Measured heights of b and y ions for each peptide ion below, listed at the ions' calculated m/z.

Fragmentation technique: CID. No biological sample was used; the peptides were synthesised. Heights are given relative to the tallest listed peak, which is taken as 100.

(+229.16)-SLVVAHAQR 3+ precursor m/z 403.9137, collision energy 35
175.119 13 y1
256.140 96 y4++
291.659 46 y5++
303.178 19 y2
317.202 3 b1
341.193 24 y6++
374.215 98 y3
390.727 8 y7++
418.763 33 b6++
430.286 27 b2
447.269 3 y8++
454.282 24 b7++
511.274 94 y4
518.311 10 b8++
529.355 100 b3
582.311 50 y5
628.423 66 b4
681.379 11 y6
699.460 60 b5

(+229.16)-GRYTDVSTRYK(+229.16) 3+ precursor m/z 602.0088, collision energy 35
376.276 5 y1
398.748 2 y4++
411.719 7 b5++
443.293 1 b2
491.798 100 y6++
539.339 7 y2
549.311 4 y7++
555.293 1 b8++
633.344 2 b9++
681.367 3 y9++
714.875 1 b10++
822.431 47 b5
982.588 1 y6

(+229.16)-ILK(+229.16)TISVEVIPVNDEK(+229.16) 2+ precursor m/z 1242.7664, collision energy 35
505.318 50 y2
914.644 17 b4
930.509 100 y6
1027.728 17 b5
1043.593 17 y7
1071.643 33 y15++
1142.662 50 y8
1213.828 33 b7
1271.704 17 y9
1342.871 17 b8
1441.939 33 b9
1457.805 17 y11
1555.023 83 b10

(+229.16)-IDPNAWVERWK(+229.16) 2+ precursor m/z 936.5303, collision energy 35
343.254 2 b1
376.276 2 y1
458.281 25 b2
562.355 2 y2
655.856 2 b9++
669.377 1 b4
707.893 100 y9++
718.456 5 y3
740.414 1 b5
748.896 1 b10++
765.407 2 y10++
847.499 2 y4
926.493 1 b6
946.567 1 y5
1025.562 1 b7
1132.646 2 y6
1154.604 4 b8
1203.684 1 y7
1310.705 1 b9
1414.779 42 y9
1496.785 1 b10
1529.806 4 y10

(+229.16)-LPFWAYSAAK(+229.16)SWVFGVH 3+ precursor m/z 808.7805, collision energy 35
230.121 2 y4++
312.167 2 y3
343.254 11 b1
459.235 9 y4
558.303 5 y5
587.375 5 b3
594.840 2 y8++
630.359 3 y9++
665.877 5 y10++
709.393 6 y11++
744.383 8 y6
773.455 4 b4
790.925 15 y12++
797.463 17 b10++
826.443 3 y13++
831.415 4 y7
840.979 8 b11++
844.492 13 b5
919.483 8 y14++
934.019 22 b12++
983.553 43 b13++
993.017 4 y15++
1007.555 4 b6
1041.544 27 y16++
1057.087 14 b14++
1085.598 48 b15++
1094.587 3 b7
1135.132 100 b16++
1165.624 2 b8
1188.673 3 y8
1236.661 2 b9
1259.710 2 y9
1330.747 2 y10

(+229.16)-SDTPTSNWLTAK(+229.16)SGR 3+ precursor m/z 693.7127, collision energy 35
232.140 2 y2
317.202 7 b1
319.172 2 y3
374.237 4 y5++
424.761 5 y6++
432.229 45 b2
481.303 4 y7++
533.277 16 b3
630.330 5 b4
631.364 7 y9++
674.880 13 y10++
676.430 27 y4
725.404 5 y11++
731.377 9 b5
747.467 7 y5
773.931 22 y12++
818.409 7 b6
824.454 71 y13++
848.515 15 y6
881.968 11 y14++
924.499 5 b13++
932.452 20 b7
953.010 24 b14++
961.599 100 y7
1118.532 4 b8
1231.616 5 b9